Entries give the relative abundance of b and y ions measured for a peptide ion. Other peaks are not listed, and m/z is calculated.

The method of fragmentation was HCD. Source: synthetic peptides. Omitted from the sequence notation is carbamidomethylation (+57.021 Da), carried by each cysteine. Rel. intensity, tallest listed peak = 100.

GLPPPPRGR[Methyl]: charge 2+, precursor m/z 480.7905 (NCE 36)
	mass_to_charge 171.113 y 4 annotation b2
	mass_to_charge 189.135 y 16 annotation y1
	mass_to_charge 246.156 y 2 annotation y2
	mass_to_charge 268.166 y 3 annotation b3
	mass_to_charge 298.685 y 15 annotation y5^2
	mass_to_charge 347.211 y 57 annotation y6^2
	mass_to_charge 386.727 y 2 annotation b8^2
	mass_to_charge 395.738 y 100 annotation y7^2
	mass_to_charge 499.310 y 3 annotation y4
	mass_to_charge 596.363 y 19 annotation y5
	mass_to_charge 693.415 y 29 annotation y6
	mass_to_charge 790.468 y 9 annotation y7

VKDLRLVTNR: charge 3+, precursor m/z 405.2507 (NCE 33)
	mass_to_charge 175.119 y 14 annotation y1
	mass_to_charge 228.171 y 2 annotation b2
	mass_to_charge 343.198 y 2 annotation b3
	mass_to_charge 379.735 y 3 annotation y6^2
	mass_to_charge 390.210 y 6 annotation y3
	mass_to_charge 436.277 y 100 annotation y7^2
	mass_to_charge 489.278 y 6 annotation y4
	mass_to_charge 493.791 y 60 annotation y8^2
	mass_to_charge 557.838 y 55 annotation y9^2
	mass_to_charge 602.362 y 10 annotation y5

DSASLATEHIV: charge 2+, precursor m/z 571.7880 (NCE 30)
	mass_to_charge 118.086 y 5 annotation y1
	mass_to_charge 203.066 y 46 annotation b2
	mass_to_charge 231.170 y 6 annotation y2
	mass_to_charge 274.103 y 25 annotation b3
	mass_to_charge 361.135 y 34 annotation b4
	mass_to_charge 368.229 y 36 annotation y3
	mass_to_charge 391.724 y 4 annotation y7^2
	mass_to_charge 435.240 y 1 annotation y8^2
	mass_to_charge 456.707 y 1 annotation b9^2
	mass_to_charge 474.219 y 7 annotation b5
	mass_to_charge 497.272 y 14 annotation y4
	mass_to_charge 545.257 y 6 annotation b6
	mass_to_charge 598.320 y 44 annotation y5
	mass_to_charge 646.304 y 1 annotation b7
	mass_to_charge 669.357 y 100 annotation y6
	mass_to_charge 782.441 y 42 annotation y7
	mass_to_charge 869.473 y 59 annotation y8
	mass_to_charge 912.406 y 4 annotation b9
	mass_to_charge 940.510 y 23 annotation y9

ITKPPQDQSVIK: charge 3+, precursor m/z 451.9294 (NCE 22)
	mass_to_charge 147.113 y 2 annotation y1
	mass_to_charge 215.139 y 8 annotation b2
	mass_to_charge 333.203 y 2 annotation b6^2
	mass_to_charge 506.277 y 49 annotation y9^2
	mass_to_charge 570.325 y 53 annotation y10^2
	mass_to_charge 574.356 y 2 annotation y5
	mass_to_charge 620.848 y 100 annotation y11^2
	mass_to_charge 689.383 y 3 annotation y6
	mass_to_charge 914.494 y 2 annotation y8
	mass_to_charge 1011.547 y 8 annotation y9

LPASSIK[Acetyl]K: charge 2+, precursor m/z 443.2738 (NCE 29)
	mass_to_charge 147.113 y 4 annotation y1
	mass_to_charge 211.144 y 6 annotation b2
	mass_to_charge 282.181 y 1 annotation b3
	mass_to_charge 317.218 y 8 annotation y2
	mass_to_charge 386.732 y 100 annotation y7^2
	mass_to_charge 430.302 y 2 annotation y3
	mass_to_charge 456.245 y 1 annotation b5
	mass_to_charge 517.334 y 5 annotation y4
	mass_to_charge 604.366 y 23 annotation y5
	mass_to_charge 675.404 y 33 annotation y6
	mass_to_charge 772.456 y 18 annotation y7

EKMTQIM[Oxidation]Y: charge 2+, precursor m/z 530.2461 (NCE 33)
	mass_to_charge 182.081 y 100 annotation y1
	mass_to_charge 258.145 y 14 annotation b2
	mass_to_charge 309.649 y 5 annotation b5^2
	mass_to_charge 329.117 y 100 annotation y2
	mass_to_charge 366.191 y 2 annotation b6^2
	mass_to_charge 389.185 y 37 annotation b3
	mass_to_charge 442.201 y 22 annotation y3
	mass_to_charge 490.233 y 18 annotation b4
	mass_to_charge 618.292 y 50 annotation b5
	mass_to_charge 731.376 y 46 annotation b6
	mass_to_charge 878.411 y 12 annotation b7
	mass_to_charge 930.442 y 3 annotation y7

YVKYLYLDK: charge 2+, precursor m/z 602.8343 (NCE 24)
	mass_to_charge 147.113 y 15 annotation y1
	mass_to_charge 262.140 y 18 annotation y2
	mass_to_charge 263.139 y 39 annotation b2
	mass_to_charge 375.224 y 8 annotation y3
	mass_to_charge 391.234 y 6 annotation b3
	mass_to_charge 471.768 y 100 annotation y7^2
	mass_to_charge 472.268 y 41 annotation b7^2
	mass_to_charge 521.303 y 21 annotation y8^2
	mass_to_charge 529.781 y 1 annotation b8^2
	mass_to_charge 538.287 y 17 annotation y4
	mass_to_charge 554.297 y 12 annotation b4
	mass_to_charge 651.371 y 20 annotation y5
	mass_to_charge 667.381 y 9 annotation b5
	mass_to_charge 814.435 y 67 annotation y6
	mass_to_charge 830.445 y 5 annotation b6
	mass_to_charge 942.529 y 95 annotation y7
	mass_to_charge 943.529 y 49 annotation b7
	mass_to_charge 1041.598 y 6 annotation y8
	mass_to_charge 1058.556 y 11 annotation b8

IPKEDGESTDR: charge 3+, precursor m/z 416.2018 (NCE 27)
	mass_to_charge 175.119 y 7 annotation y1
	mass_to_charge 239.616 y 2 annotation y4^2
	mass_to_charge 290.146 y 3 annotation y2
	mass_to_charge 391.194 y 6 annotation y3
	mass_to_charge 478.226 y 19 annotation y4
	mass_to_charge 479.230 y 4 annotation b9^2
	mass_to_charge 518.731 y 18 annotation y9^2
	mass_to_charge 567.257 y 100 annotation y10^2
	mass_to_charge 607.268 y 1 annotation y5
	mass_to_charge 664.290 y 9 annotation y6
	mass_to_charge 769.373 y 1 annotation b7
	mass_to_charge 779.317 y 7 annotation y7
	mass_to_charge 908.359 y 21 annotation y8
	mass_to_charge 1036.454 y 2 annotation y9

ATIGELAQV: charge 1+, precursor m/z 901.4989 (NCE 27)
	mass_to_charge 173.092 y 1 annotation b2
	mass_to_charge 246.145 y 33 annotation y2
	mass_to_charge 286.176 y 4 annotation b3
	mass_to_charge 317.182 y 16 annotation y3
	mass_to_charge 343.198 y 14 annotation b4
	mass_to_charge 430.266 y 28 annotation y4
	mass_to_charge 472.240 y 80 annotation b5
	mass_to_charge 559.309 y 7 annotation y5
	mass_to_charge 585.324 y 93 annotation b6
	mass_to_charge 616.330 y 19 annotation y6
	mass_to_charge 656.361 y 100 annotation b7
	mass_to_charge 729.414 y 23 annotation y7
	mass_to_charge 784.420 y 58 annotation b8

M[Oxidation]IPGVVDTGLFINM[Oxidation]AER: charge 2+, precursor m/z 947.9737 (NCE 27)
	mass_to_charge 175.119 y 3 annotation y1
	mass_to_charge 261.127 y 9 annotation b2
	mass_to_charge 375.199 y 1 annotation y3
	mass_to_charge 514.269 y 5 annotation b5
	mass_to_charge 613.338 y 3 annotation b6
	mass_to_charge 636.277 y 6 annotation y5
	mass_to_charge 749.361 y 5 annotation y6
	mass_to_charge 817.914 y 100 annotation y15^2
	mass_to_charge 896.429 y 7 annotation y7
	mass_to_charge 999.518 y 2 annotation b10
	mass_to_charge 1009.514 y 2 annotation y8
	mass_to_charge 1066.535 y 8 annotation y9
	mass_to_charge 1167.583 y 8 annotation y10
	mass_to_charge 1282.610 y 13 annotation y11
	mass_to_charge 1381.678 y 13 annotation y12
	mass_to_charge 1537.768 y 2 annotation y14
	mass_to_charge 1634.821 y 17 annotation y15

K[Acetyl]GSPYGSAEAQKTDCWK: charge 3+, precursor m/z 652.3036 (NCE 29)
	mass_to_charge 147.113 y 7 annotation y1
	mass_to_charge 228.134 y 35 annotation b2
	mass_to_charge 315.166 y 47 annotation b3
	mass_to_charge 333.192 y 4 annotation y2
	mass_to_charge 493.223 y 7 annotation y3
	mass_to_charge 518.748 y 5 annotation y8^2
	mass_to_charge 575.282 y 1 annotation b5
	mass_to_charge 583.269 y 1 annotation y9^2
	mass_to_charge 608.250 y 4 annotation y4
	mass_to_charge 618.788 y 1 annotation y10^2
	mass_to_charge 632.304 y 1 annotation b6
	mass_to_charge 662.304 y 4 annotation y11^2
	mass_to_charge 690.814 y 30 annotation y12^2
	mass_to_charge 709.297 y 11 annotation y5
	mass_to_charge 772.346 y 26 annotation y13^2
	mass_to_charge 811.859 y 7 annotation b15^2
	mass_to_charge 820.872 y 100 annotation y14^2
	mass_to_charge 837.392 y 11 annotation y6
	mass_to_charge 864.388 y 32 annotation y15^2
	mass_to_charge 892.899 y 26 annotation y16^2
	mass_to_charge 919.416 y 1 annotation b9
	mass_to_charge 965.451 y 5 annotation y7
	mass_to_charge 1036.488 y 7 annotation y8
	mass_to_charge 1165.531 y 5 annotation y9
	mass_to_charge 1236.568 y 4 annotation y10
	mass_to_charge 1323.600 y 1 annotation y11
	mass_to_charge 1380.621 y 4 annotation y12

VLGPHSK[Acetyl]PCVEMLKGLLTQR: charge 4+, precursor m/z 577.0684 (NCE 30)
	mass_to_charge 175.119 y 3 annotation y1
	mass_to_charge 213.160 y 20 annotation b2
	mass_to_charge 270.181 y 2 annotation b3
	mass_to_charge 381.219 y 2 annotation b7^2
	mass_to_charge 404.225 y 7 annotation y3
	mass_to_charge 408.259 y 8 annotation y7^2
	mass_to_charge 464.801 y 6 annotation y8^2
	mass_to_charge 515.614 y 12 annotation y13^3
	mass_to_charge 517.309 y 4 annotation y4
	mass_to_charge 530.321 y 7 annotation y9^2
	mass_to_charge 572.316 y 2 annotation y14^3
	mass_to_charge 591.325 y 2 annotation b6
	mass_to_charge 594.842 y 11 annotation y10^2
	mass_to_charge 630.393 y 3 annotation y5
	mass_to_charge 644.376 y 13 annotation y11^2
	mass_to_charge 647.013 y 21 annotation y16^3
	mass_to_charge 679.364 y 13 annotation y17^3
	mass_to_charge 687.415 y 43 annotation y6
	mass_to_charge 698.371 y 100 annotation y18^3
	mass_to_charge 724.392 y 8 annotation y12^2
	mass_to_charge 736.066 y 70 annotation y19^3
	mass_to_charge 761.430 y 9 annotation b7
	mass_to_charge 772.918 y 30 annotation y13^2
	mass_to_charge 815.510 y 19 annotation y7
	mass_to_charge 858.483 y 7 annotation b8
	mass_to_charge 901.487 y 8 annotation y15^2
	mass_to_charge 928.594 y 8 annotation y8
	mass_to_charge 1059.634 y 3 annotation y9

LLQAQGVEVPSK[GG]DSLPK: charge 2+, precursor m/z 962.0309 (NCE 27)
	mass_to_charge 227.175 y 6 annotation b2
	mass_to_charge 244.166 y 23 annotation y2
	mass_to_charge 355.234 y 22 annotation b3
	mass_to_charge 357.250 y 2 annotation y3
	mass_to_charge 426.271 y 13 annotation b4
	mass_to_charge 444.282 y 7 annotation y4
	mass_to_charge 493.269 y 1 annotation y8^2
	mass_to_charge 554.330 y 10 annotation b5
	mass_to_charge 559.309 y 4 annotation y5
	mass_to_charge 611.351 y 6 annotation b6
	mass_to_charge 685.370 y 1 annotation y12^2
	mass_to_charge 710.420 y 10 annotation b7
	mass_to_charge 740.394 y 3 annotation b13^2
	mass_to_charge 749.399 y 3 annotation y13^2
	mass_to_charge 784.918 y 7 annotation y14^2
	mass_to_charge 801.446 y 2 annotation y6
	mass_to_charge 839.462 y 13 annotation b8
	mass_to_charge 840.452 y 13 annotation b15^2
	mass_to_charge 848.947 y 8 annotation y15^2
	mass_to_charge 888.479 y 3 annotation y7
	mass_to_charge 905.489 y 4 annotation y16^2
	mass_to_charge 938.531 y 15 annotation b9
	mass_to_charge 985.531 y 100 annotation y8
	mass_to_charge 1084.600 y 27 annotation y9
	mass_to_charge 1213.642 y 41 annotation y10
	mass_to_charge 1312.711 y 12 annotation y11
	mass_to_charge 1369.732 y 47 annotation y12
	mass_to_charge 1479.780 y 3 annotation b13
	mass_to_charge 1497.791 y 10 annotation y13
	mass_to_charge 1568.828 y 13 annotation y14
	mass_to_charge 1679.896 y 4 annotation b15